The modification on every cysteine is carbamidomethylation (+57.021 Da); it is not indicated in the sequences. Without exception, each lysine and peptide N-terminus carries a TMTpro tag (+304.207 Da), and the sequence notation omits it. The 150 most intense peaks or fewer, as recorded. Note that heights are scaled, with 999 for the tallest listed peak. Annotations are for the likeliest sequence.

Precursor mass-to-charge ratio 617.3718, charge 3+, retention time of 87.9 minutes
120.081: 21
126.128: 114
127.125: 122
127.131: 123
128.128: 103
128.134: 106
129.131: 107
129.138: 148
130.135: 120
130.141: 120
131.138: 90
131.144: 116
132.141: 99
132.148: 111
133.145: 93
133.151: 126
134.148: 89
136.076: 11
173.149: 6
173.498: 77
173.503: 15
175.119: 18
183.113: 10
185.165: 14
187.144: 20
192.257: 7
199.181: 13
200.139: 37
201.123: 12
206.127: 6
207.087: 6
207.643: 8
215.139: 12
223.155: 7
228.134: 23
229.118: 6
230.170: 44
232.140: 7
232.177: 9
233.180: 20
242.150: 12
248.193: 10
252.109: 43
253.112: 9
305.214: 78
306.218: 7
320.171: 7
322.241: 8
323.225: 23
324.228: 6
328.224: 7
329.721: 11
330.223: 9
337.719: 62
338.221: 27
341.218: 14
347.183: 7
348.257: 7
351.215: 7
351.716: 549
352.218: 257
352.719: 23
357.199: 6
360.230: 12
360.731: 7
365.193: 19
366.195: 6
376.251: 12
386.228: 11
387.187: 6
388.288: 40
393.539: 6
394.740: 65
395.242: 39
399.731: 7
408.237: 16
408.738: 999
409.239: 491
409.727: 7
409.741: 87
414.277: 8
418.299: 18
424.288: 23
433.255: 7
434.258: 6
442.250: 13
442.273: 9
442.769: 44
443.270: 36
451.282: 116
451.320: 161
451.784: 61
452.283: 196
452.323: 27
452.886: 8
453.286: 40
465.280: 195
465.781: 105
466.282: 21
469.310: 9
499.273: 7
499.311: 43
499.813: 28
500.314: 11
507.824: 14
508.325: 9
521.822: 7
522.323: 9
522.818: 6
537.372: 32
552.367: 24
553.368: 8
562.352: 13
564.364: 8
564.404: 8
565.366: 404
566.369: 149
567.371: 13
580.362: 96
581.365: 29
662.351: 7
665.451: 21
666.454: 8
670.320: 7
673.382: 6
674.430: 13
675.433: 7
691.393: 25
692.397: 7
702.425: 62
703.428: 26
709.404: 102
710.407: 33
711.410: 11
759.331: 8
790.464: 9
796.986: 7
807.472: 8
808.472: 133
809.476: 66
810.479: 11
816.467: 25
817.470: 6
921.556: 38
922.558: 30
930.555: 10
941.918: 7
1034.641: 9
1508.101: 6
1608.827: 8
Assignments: 451.32 y1 +K; 580.36 y2 +E; 709.40 y3 +E; 808.47 y4 +V; 921.56 y5 +I; 1034.64 y6 +L; 452.28 b1 +F; 565.37 b2 +L; 702.43 b3 +H; 351.72 b3(2+); 816.47 b4 +N; 408.74 b4(2+); 465.28 b5(2+) +L; 521.82 b6(2+) +I; 562.35 y2-H2O; 691.39 y3-H2O; 790.46 y4-H2O; 399.73 b4-H2O(2+); 424.29 a1; 537.37 a2; 674.43 a3; 200.14 NL-CO internal; 201.12 VE-CO internal; 228.13 NL internal; 229.12 VE internal; 252.11 HN internal; 341.22 NLI internal; 365.19 LHN internal; 120.08 immonium F; 305.21 tag ion; 126.13 tag reporter; 127.13 tag reporter; 127.13 tag reporter; 128.13 tag reporter; 128.13 tag reporter; 129.13 tag reporter; 129.14 tag reporter; 130.14 tag reporter; 130.14 tag reporter; 131.14 tag reporter; 131.14 tag reporter; 132.14 tag reporter; 132.15 tag reporter; 133.15 tag reporter; 133.15 tag reporter; 134.15 tag reporter; 253.11 HN internal iso1; 306.22 tag ion iso1; 352.22 b3(2+) iso1; 352.72 b3(2+) iso2; 366.20 LHN internal iso1; 409.24 b4(2+) iso1; 409.74 b4(2+) iso2; 452.32 y1 iso1; 453.29 b1 iso1; 465.78 b5(2+) iso1; 466.28 b5(2+) iso2; 522.32 b6(2+) iso1; 566.37 b2 iso1; 567.37 b2 iso2; 581.37 y2 iso1; 675.43 a3 iso1; 692.40 y3-H2O iso1; 703.43 b3 iso1; 710.41 y3 iso1; 711.41 y3 iso2; 809.48 y4 iso1; 810.48 y4 iso2; 817.47 b4 iso1; 922.56 y5 iso1
Peptide candidates:
1. FLHNLIVEEK 99%
Theoretical neutral mass: 1849.0959 Da
Precursor error: -1.2 ppm
Matched intensity: 83%
Backbone bonds with an ion: 9 of 9
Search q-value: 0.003
Measured neutral mass: 1849.094 Da
Order not fixed by the main ion series: none

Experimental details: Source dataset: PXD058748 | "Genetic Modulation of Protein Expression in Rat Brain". Species sampled: Rattus norvegicus. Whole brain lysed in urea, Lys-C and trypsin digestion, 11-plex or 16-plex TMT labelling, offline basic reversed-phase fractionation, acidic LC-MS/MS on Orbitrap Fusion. Sample conditions: material: whole brain. Digest: trypsin. Instrument: Orbitrap Fusion; fragmentation: HCD.